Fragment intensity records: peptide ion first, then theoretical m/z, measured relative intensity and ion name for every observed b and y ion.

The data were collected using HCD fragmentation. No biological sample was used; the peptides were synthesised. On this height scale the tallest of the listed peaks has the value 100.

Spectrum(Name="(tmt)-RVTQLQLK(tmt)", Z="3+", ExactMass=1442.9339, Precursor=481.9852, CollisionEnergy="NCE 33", mz=[193.639, 243.174, 245.184, 293.697, 357.727, 365.755, 376.276, 386.271, 414.269, 478.298, 489.360, 534.840, 586.387, 617.418, 714.446, 730.502, 827.530, 955.589, 959.609, 1068.673], intensity=[8, 2, 4, 7, 33, 2, 78, 4, 24, 87, 100, 15, 6, 45, 10, 13, 5, 7, 2, 2], annotation=["b1(2+)", "b2(2+)", "y2(2+)", "b3(2+)", "b4(2+)", "y4(2+)", "y1", "b1", "b5(2+)", "b6(2+)", "y2", "b7(2+)", "b3", "y3", "b4", "y4", "b5", "b6", "y6", "b7"])

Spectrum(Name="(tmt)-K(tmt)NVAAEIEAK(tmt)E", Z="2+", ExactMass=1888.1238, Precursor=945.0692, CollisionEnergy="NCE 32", mz=[505.318, 576.355, 587.428, 657.395, 701.471, 705.398, 800.539, 818.482, 871.543, 942.614, 947.525, 1018.562, 1071.656, 1089.599, 1184.740, 1188.667, 1302.710, 1313.783, 1384.820], intensity=[31, 53, 39, 12, 26, 16, 27, 24, 100, 22, 12, 18, 30, 27, 15, 11, 20, 31, 15], annotation=["y2", "y3", "b1", "b8(2+)", "b2", "y4", "b3", "y5", "b10(2+)", "b5", "y6", "y7", "b6", "y8", "b7", "y9", "y10", "b8", "b9"])

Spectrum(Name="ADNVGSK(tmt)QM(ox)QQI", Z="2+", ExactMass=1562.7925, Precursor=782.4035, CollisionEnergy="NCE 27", mz=[260.160, 301.114, 400.183, 535.254, 582.816, 652.827, 716.856, 901.494, 1029.553, 1107.603, 1164.624, 1176.588, 1304.647], intensity=[29, 58, 33, 24, 27, 28, 100, 63, 25, 25, 100, 27, 32], annotation=["y2", "b3", "b4", "y4", "y8(2+)", "b10(2+)", "b11(2+)", "b7", "b8", "y7", "y8", "b9", "b10"])

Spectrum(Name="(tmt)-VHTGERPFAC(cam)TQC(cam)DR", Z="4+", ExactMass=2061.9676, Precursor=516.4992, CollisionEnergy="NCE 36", mz=[175.119, 225.592, 233.652, 284.176, 289.621, 290.146, 303.842, 312.687, 329.239, 336.193, 340.145, 377.208, 385.215, 408.894, 450.177, 455.259, 462.238, 466.298, 567.345, 577.319, 577.740, 578.235, 612.838, 655.790, 679.283, 692.853, 720.311, 743.377, 748.822, 753.409, 799.346, 807.406, 839.313, 910.351, 1057.419, 1154.472], intensity=[72, 3, 44, 14, 2, 19, 2, 2, 79, 4, 2, 2, 12, 14, 100, 15, 4, 51, 3, 41, 2, 77, 84, 7, 59, 34, 9, 10, 64, 5, 53, 4, 23, 6, 2, 15], annotation=["y1", "y3(2+)", "b2(2+)", "b3(2+)", "y4(2+)", "y2", "b6(3+)", "b4(2+)", "b1", "b7(3+)", "y5(2+)", "b5(2+)", "b8(3+)", "b9(3+)", "y3", "b6(2+)", "b10(3+)", "b2", "b3", "b8(2+)", "y9(2+)", "y4", "b9(2+)", "y10(2+)", "y5", "b10(2+)", "y11(2+)", "b11(2+)", "y12(2+)", "b5", "y13(2+)", "b12(2+)", "y6", "y7", "y8", "y9"])

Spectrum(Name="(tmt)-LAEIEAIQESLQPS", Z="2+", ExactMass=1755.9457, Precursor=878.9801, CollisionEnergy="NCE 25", mz=[106.050, 203.103, 331.161, 343.254, 543.334, 656.418, 785.461, 856.498, 969.582, 1097.640, 1226.683, 1313.715, 1426.799, 1554.858], intensity=[4, 100, 8, 1, 3, 5, 10, 31, 49, 11, 8, 5, 2, 12], annotation=["y1", "y2", "y3", "b1", "b3", "b4", "b5", "b6", "b7", "b8", "b9", "b10", "b11", "b12"])

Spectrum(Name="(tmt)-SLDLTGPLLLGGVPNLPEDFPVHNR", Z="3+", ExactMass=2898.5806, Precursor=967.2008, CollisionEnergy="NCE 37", mz=[175.119, 289.162, 311.675, 317.202, 385.209, 426.221, 430.286, 525.289, 545.313, 555.770, 612.312, 622.342, 658.397, 717.860, 759.445, 769.410, 816.466, 884.437, 913.519, 1013.480, 1026.603, 1110.533, 1139.687, 1223.617, 1252.771, 1309.793, 1337.660, 1366.814, 1434.712, 1465.883, 1590.802, 1647.824, 1760.908], intensity=[4, 7, 1, 3, 1, 10, 4, 3, 33, 12, 4, 29, 22, 5, 34, 72, 100, 12, 6, 6, 66, 69, 28, 7, 9, 5, 5, 16, 60, 7, 2, 6, 1], annotation=["y1", "y2", "y5(2+)", "b1", "y6(2+)", "y3", "b2", "y4", "b3", "y9(2+)", "y10(2+)", "y5", "b4", "y12(2+)", "b5", "y6", "b6", "y7", "b7", "y8", "b8", "y9", "b9", "y10", "b10", "b11", "y11", "b12", "y12", "b13", "y14", "y15", "y16"])

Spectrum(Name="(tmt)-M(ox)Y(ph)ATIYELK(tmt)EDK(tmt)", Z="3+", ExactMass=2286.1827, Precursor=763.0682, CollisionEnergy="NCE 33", mz=[376.276, 377.206, 489.305, 491.303, 545.847, 610.369, 620.345, 691.272, 691.900, 748.442, 792.320, 798.966, 834.485, 898.951, 905.404, 955.999, 956.464, 977.603, 1090.687, 1197.510, 1382.793], intensity=[100, 8, 22, 21, 69, 23, 26, 4, 40, 27, 6, 10, 19, 7, 6, 18, 34, 8, 4, 9, 4], annotation=["y1", "b1", "y4(2+)", "y2", "y5(2+)", "y6(2+)", "y3", "b3", "y7(2+)", "y8(2+)", "b4", "y9(2+)", "y10(2+)", "b10(2+)", "b5", "y11(2+)", "b11(2+)", "y4", "y5", "b7", "y7"])

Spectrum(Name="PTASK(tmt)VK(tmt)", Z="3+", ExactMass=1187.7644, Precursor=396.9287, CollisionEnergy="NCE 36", mz=[199.108, 376.276, 416.805, 460.321, 475.344, 495.839, 546.363], intensity=[11, 27, 9, 35, 16, 81, 100], annotation=["b2", "y1", "y3(2+)", "y4(2+)", "y2", "y5(2+)", "y6(2+)"])